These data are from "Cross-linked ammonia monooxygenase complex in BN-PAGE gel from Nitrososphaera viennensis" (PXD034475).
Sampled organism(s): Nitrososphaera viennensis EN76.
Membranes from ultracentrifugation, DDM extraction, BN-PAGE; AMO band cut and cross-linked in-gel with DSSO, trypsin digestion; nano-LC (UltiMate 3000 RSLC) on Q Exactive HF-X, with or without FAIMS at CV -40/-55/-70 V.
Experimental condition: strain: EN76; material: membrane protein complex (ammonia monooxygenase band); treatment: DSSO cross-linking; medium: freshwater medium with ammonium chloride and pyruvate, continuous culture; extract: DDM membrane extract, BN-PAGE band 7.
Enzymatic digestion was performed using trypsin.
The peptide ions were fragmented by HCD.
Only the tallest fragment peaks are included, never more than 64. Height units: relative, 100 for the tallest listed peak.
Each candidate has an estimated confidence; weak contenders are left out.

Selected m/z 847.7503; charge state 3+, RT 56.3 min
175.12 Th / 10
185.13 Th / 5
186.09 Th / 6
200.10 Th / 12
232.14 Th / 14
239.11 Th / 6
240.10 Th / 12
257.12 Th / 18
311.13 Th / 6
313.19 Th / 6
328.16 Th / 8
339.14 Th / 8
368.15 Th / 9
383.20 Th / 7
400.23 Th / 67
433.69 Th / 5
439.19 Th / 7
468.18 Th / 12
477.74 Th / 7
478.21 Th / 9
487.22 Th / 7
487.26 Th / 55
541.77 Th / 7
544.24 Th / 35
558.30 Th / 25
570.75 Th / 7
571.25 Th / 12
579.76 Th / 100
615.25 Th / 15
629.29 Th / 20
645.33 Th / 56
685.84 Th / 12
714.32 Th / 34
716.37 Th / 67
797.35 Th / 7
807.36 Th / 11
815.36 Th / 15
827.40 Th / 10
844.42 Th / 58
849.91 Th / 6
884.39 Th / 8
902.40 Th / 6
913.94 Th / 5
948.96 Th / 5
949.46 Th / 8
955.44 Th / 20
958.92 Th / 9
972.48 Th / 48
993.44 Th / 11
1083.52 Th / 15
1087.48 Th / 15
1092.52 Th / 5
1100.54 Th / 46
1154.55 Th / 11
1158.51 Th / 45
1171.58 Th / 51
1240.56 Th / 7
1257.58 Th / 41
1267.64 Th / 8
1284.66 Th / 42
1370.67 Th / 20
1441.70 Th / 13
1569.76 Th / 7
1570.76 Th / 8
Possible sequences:
* NSHEFVTSANAVLAQQQASASPAGR (confident)
Precursor error: -3.0 ppm | Explained intensity: 91% | Taxon: Nitrososphaera viennensis | Measured neutral mass: 2540.229 Da | Residues whose order the peaks leave open: N1-H3, P22-A23
Identified fragments: b11^2+ 579.76 | y4 400.23 | y8 716.37 | y9 844.42 | y7 645.33 | y5 487.26 | y12 1171.58 | y10 972.48 | y11 1100.54 | b11 1158.51 | y13 1284.66 | b12 1257.58 | b10^2+ 544.24 | b6 714.32 | y6 558.30 | b12^2+ 629.29 | b13 1370.67 | int QQ 257.12 | b10 1087.48 | b5 615.25 | y11-17 1083.52 | b7 815.36 | y2 232.14 | b14 1441.70 | b4 468.18 | b11-17^2+ 571.25 | int AQ 200.10 | b13^2+ 685.84 | y12-17 1154.55 | y1 175.12 | y9-17 827.40 | b9-18^2+ 478.21 | int AQQ 328.16 | y13-17 1267.64 | b8-18 884.39 | b18^2+ M+1 949.46 | b3 339.14 | b15 M+1 1570.76 | y11-18^2+ 541.77 | y4-17 383.20 | y10-18^2+ 477.74 | b9^2+ 487.22 | b15 1569.76 | b12-17 1240.56 | b7-18 797.35 | b11-18^2+ 570.75 | int AN 186.09 | int LAQ 313.19 | b8 902.40 | int LA 185.13 | b18^2+ 948.96